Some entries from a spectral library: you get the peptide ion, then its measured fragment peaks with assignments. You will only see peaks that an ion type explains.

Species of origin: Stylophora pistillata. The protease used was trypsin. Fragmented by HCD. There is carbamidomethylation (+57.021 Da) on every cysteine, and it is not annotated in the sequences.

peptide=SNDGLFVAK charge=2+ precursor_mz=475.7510
120.081: 22 imm F
129.102: 37 y1-H2O+
130.086: 26 y1-NH3+
147.113: 44 y1+
174.087: 20 a2+
184.071: 7 b2-H2O+
185.055: 41 b2-NH3+
200.139: 15 y2-H2O+
201.122: 6 y2-NH3+
202.082: 67 b2+
218.150: 94 y2+
219.150: 11 int(FV-CO)
230.075: 8 int(ND)
247.144: 6 int(FV)
286.138: 26 int(DGL)
300.081: 16 b3-NH3+
317.109: 7 b3+
317.217: 49 y3+
318.182: 22 int(GLF)
357.104: 38 b4-NH3+
417.249: 5 int(GLFV)
433.210: 24 int(DGLF)
464.287: 79 y4+
470.187: 13 b5-NH3+
577.365: 21 y5+
617.257: 4 b6-NH3+
634.393: 64 y6+
749.419: 100 y7+
846.436: 20 y8-NH3+
863.457: 6 y8+
How sure: very high

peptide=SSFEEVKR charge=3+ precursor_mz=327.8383
120.081: 100 imm F
147.076: 28 a2+
175.071: 13 b2+
175.119: 77 y1+
201.644: 10 y3++
303.213: 16 y2+
321.680: 23 y5-H2O++
330.686: 10 y5++
385.256: 24 y3-NH3+
402.282: 21 y3+
404.221: 37 y6++
447.735: 19 y7++
531.324: 56 y4+
642.359: 9 y5-H2O+
660.367: 65 y5+
How sure: very high

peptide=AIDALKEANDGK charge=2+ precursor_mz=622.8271
129.102: 48 y1-H2O+
130.087: 10 y1-NH3+
147.113: 17 y1+
157.134: 100 a2+
185.128: 34 b2+
186.123: 7 y2-H2O+
187.071: 5 int(DA)
204.134: 44 y2+
300.155: 43 b3+
319.161: 6 y3+
343.196: 8 a4+
371.192: 43 b4+
381.193: 5 y7++
433.205: 8 y4+
456.284: 4 a5+
473.251: 15 y9++
484.274: 7 b5+
504.242: 23 y5+
587.310: 13 y11++
613.820: 28 parent-H2O++
615.270: 8 y6-H2O+
633.284: 42 y6+
741.412: 10 b7+
743.370: 7 y7-H2O+
761.379: 47 y7+
812.449: 5 b8+
945.500: 18 y9+
1041.523: 17 b10+
1043.509: 8 y10-NH3+
1060.523: 73 y10+
How sure: very high

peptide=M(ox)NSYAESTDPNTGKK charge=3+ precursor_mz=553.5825
129.102: 33 y1-H2O+
130.086: 6 y1-NH3+
136.076: 12 imm Y
147.113: 12 y1+
171.076: 6 int(ST-H2O)
186.123: 5 int(GK)
189.087: 6 int(ST)
198.087: 3 b2-CH4SO+
201.086: 9 int(AE)
212.102: 3 int(PN)
217.084: 3 int(ES)
223.108: 7 int(SY-CO)
235.108: 3 int(YA)
245.058: 8 b2-NH3+
251.102: 6 int(SY)
262.085: 18 b2+
313.684: 7 y6-H2O++
314.176: 3 y6-NH3++
322.689: 52 y6++
332.228: 3 y3+
349.118: 8 b3+
433.275: 9 y4+
474.242: 9 y9++
494.169: 6 b4-H2O+
498.265: 9 int(PNTGK)
512.179: 6 b4+
519.220: 6 b5-CH4SO+
529.759: 6 y10-H2O++
538.765: 3 y10++
547.321: 10 y5+
566.193: 6 b5-NH3+
574.283: 9 y11++
583.223: 12 b5+
626.360: 6 y6-H2O+
644.372: 100 y6+
648.264: 5 b6-CH4SO+
655.814: 7 y12++
712.254: 7 b6+
759.400: 20 y7+
781.276: 5 b7-H2O+
860.455: 11 y8+
947.475: 17 y9+
1076.517: 5 y10+
1147.561: 5 y11+
How sure: very high

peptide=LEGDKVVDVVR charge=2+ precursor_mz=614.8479
175.119: 47 y1+
215.139: 54 a2+
243.133: 41 b2+
244.130: 9 int(DK)
257.160: 5 y2-NH3+
274.187: 7 y2+
300.154: 8 b3+
301.150: 10 int(GDK)
302.097: 6 int(EGD)
373.255: 56 y3+
399.247: 4 y7-NH3++
400.217: 11 int(GDKV)
407.760: 18 y7++
415.181: 18 b4+
465.273: 5 y8++
484.782: 5 y9-H2O++
485.274: 8 y9-NH3++
488.282: 30 y4+
493.784: 78 y9++
543.278: 11 b5+
549.301: 35 y10-H2O++
558.305: 54 y10++
587.350: 100 y5+
605.844: 15 parent-H2O++
624.336: 11 b6-H2O+
642.347: 17 b6+
686.419: 95 y6+
741.416: 8 b7+
814.514: 41 y7+
856.441: 17 b8+
929.546: 12 y8+
955.514: 7 b9+
986.561: 83 y9+
1115.604: 12 y10+
How sure: very high